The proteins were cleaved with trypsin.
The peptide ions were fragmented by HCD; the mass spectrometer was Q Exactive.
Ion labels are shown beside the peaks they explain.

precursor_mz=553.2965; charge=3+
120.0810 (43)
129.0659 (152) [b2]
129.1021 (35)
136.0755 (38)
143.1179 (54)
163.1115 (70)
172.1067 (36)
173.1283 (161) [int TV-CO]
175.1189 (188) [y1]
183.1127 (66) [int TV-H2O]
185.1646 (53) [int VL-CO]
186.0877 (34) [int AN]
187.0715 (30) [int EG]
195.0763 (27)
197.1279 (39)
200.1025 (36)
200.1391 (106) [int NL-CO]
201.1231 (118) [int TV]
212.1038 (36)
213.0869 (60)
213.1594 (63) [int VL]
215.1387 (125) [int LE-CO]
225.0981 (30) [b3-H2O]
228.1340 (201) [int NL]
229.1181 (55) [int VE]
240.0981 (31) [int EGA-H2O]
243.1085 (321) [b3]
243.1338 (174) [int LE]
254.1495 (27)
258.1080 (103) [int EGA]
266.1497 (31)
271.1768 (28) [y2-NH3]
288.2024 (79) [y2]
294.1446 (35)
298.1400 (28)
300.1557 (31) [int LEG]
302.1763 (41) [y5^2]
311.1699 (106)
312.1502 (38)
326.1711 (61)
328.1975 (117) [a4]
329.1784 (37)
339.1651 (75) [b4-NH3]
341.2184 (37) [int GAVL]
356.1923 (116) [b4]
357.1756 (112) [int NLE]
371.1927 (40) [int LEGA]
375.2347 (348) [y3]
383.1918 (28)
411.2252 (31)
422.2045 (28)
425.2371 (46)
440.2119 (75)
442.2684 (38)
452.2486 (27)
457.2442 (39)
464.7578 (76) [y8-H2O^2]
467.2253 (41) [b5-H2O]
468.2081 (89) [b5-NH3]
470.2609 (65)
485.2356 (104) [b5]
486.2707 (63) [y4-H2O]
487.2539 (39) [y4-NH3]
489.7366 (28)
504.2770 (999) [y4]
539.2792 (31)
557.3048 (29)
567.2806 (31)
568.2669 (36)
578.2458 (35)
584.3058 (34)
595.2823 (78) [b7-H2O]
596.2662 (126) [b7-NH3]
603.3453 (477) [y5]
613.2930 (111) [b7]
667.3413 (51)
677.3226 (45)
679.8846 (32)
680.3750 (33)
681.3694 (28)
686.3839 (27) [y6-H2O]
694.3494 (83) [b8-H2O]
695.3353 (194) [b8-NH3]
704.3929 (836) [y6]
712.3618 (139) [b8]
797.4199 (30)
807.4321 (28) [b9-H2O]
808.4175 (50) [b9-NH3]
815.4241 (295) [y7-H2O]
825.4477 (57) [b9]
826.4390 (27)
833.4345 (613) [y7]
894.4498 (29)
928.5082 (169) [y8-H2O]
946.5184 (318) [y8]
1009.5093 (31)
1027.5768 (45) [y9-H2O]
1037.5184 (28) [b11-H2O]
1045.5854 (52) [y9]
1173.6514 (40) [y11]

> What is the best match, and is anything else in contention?
GANLEGAVLETVESIR
ID confidence: 99%

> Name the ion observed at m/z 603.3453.
At m/z 603.3453 the ion is y5, which denotes the last 5 residues (VESIR), charge 1+.

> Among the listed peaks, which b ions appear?
b2, b3, b4, b5, b7, b8 and b9.

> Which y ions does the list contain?
y1, y2, y3, y4, y5, y6, y7, y8, y9 and y11.